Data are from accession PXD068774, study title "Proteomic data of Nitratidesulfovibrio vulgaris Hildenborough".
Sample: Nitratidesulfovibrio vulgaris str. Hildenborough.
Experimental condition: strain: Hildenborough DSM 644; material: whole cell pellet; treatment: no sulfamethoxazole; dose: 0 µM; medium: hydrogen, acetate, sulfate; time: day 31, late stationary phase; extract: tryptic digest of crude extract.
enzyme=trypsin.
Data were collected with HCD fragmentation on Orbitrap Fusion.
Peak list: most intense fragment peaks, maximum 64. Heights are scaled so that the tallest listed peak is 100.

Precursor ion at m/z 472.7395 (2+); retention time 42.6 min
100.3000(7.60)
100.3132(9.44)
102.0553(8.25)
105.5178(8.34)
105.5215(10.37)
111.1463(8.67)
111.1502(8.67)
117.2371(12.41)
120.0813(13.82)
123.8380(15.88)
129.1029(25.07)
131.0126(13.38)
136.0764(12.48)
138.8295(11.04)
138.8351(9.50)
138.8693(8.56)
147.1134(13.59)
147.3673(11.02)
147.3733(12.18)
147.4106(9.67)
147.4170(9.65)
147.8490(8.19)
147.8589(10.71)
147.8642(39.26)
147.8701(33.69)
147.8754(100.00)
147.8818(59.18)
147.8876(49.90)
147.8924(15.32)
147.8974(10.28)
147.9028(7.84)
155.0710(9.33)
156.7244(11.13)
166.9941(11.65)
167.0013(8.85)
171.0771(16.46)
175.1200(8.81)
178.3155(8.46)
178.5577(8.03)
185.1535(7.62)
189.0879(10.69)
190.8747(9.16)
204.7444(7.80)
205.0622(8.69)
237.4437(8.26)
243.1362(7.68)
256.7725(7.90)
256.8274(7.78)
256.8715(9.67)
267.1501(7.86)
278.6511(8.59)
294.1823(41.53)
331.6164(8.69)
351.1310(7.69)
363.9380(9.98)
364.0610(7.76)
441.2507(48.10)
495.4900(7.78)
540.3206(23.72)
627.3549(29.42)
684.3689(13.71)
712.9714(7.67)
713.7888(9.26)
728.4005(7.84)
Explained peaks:
147.11,y1
294.18,y2
441.25,y3
540.32,y4
627.35,y5
728.40,y6
129.10,y1-H2O
102.06,a1
189.09,a2
120.08,imm(F)
Top hit: ESTSVFFK [0.99]
Formula: C44H65N9O14
Calculated mass: 943.4651 Da
Error: -0.7 ppm
Share of listed intensity explained: 23%
Bonds covered: 6 of 7
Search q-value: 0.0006
From protein: CreA protein (creA, Q72EK5)
Position in protein: 94-101
Taxon: Nitratidesulfovibrio vulgaris
Measured neutral mass: 943.464 Da
Residues the ladder does not order: E1-S2